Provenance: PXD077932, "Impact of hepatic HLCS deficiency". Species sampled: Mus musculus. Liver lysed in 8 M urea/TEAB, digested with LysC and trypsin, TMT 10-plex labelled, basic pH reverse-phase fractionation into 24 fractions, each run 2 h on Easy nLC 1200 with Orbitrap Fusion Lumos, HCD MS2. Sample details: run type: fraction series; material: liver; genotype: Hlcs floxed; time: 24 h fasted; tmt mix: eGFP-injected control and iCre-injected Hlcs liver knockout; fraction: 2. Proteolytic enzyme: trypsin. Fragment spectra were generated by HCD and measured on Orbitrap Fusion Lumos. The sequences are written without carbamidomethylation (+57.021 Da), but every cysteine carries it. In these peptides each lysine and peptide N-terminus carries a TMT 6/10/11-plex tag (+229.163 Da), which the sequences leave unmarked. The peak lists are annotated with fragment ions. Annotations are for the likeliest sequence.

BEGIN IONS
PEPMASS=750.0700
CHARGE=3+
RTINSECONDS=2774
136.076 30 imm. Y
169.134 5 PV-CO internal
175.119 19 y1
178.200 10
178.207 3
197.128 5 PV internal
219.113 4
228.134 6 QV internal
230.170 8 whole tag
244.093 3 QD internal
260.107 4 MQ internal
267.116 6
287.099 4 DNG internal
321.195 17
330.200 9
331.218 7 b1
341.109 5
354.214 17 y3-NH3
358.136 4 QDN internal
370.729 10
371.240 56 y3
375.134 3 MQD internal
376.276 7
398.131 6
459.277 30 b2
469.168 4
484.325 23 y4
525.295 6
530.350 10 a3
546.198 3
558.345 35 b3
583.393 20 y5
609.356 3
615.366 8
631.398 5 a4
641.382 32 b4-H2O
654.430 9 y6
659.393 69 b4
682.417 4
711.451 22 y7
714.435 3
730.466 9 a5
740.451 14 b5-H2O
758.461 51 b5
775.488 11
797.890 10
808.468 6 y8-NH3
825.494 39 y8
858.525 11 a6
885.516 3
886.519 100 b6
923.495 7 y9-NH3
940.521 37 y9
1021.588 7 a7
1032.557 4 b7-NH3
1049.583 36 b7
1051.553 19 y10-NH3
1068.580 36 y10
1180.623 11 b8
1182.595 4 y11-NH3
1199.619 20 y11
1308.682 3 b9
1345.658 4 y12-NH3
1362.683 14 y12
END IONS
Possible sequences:
1. TQVTVQYMQDNGAVIPVR 99%
PTMs: only the fixed ones | Monoisotopic mass: 2247.1884 Da | Precursor error: -0.1 ppm | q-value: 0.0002 | Taxon: Mus musculus | Observed mass: 2247.188 Da